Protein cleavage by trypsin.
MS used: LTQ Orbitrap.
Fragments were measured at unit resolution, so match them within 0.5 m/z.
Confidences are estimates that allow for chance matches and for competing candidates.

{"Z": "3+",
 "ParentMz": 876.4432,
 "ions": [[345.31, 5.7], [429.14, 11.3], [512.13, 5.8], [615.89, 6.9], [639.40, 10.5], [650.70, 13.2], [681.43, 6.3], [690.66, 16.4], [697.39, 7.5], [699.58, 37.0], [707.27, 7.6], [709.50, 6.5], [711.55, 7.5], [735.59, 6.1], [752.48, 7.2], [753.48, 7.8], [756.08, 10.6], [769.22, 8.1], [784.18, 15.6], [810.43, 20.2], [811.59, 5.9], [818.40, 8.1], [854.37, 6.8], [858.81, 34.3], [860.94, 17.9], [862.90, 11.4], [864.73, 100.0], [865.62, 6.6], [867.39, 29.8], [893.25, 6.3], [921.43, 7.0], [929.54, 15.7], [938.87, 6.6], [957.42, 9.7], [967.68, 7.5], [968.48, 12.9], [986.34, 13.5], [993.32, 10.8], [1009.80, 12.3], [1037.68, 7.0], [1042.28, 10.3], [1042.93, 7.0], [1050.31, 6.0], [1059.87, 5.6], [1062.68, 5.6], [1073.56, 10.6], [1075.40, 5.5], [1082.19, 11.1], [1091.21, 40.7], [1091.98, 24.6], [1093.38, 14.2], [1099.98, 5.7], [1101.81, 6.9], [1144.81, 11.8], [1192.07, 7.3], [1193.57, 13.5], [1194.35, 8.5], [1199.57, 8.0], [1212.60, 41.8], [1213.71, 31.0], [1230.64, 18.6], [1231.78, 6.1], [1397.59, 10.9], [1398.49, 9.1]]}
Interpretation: ELGM(+15.99)PLLHPLLPTGSSTGGGALS(+79.97)PTK, probability 0.95
Modifications: oxidation on M4 and phosphorylation on S23 | Molecular formula: C112H188N29O39PS | Calculated monoisotopic mass: 2626.3078 Da | Precursor mass error: +0.0 ppm | Backbone bonds with an ion: 15 of 25 | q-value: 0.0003 | Residues whose order the peaks leave open: E1-L2, G3-M4, P5-L6, P9-L10, G14-S16, G20-L22, P24-K26
Marked peaks:
m/z 345.31: y3
m/z 512.13: y4
m/z 753.48: y7
m/z 810.43: y8
m/z 867.39: y9
m/z 968.48: y10
m/z 1199.57: y13
m/z 650.70: y14^2
m/z 1397.59: y15
m/z 699.58: y15^2
m/z 756.08: y16^2
m/z 860.94: y18^2
m/z 929.54: y19^2
m/z 986.34: y20^2
m/z 1091.21: y22^2
m/z 1193.57: y24^2
m/z 1230.64: b11
m/z 615.89: b11^2
m/z 1082.19: y22-18^2
m/z 429.14: b4-18
m/z 639.40: b6-18
m/z 752.48: b7-18
m/z 1212.60: b11-18
m/z 1093.38: b23-98^2
m/z 1192.07: b25-98^2
m/z 957.42: y11-98 or b20-18^2
m/z 1042.28: y22-98^2 or y21^2
m/z 811.59: y8 13C
m/z 1213.71: b11-18 13C
m/z 1231.78: b11 13C
m/z 1398.49: y15 13C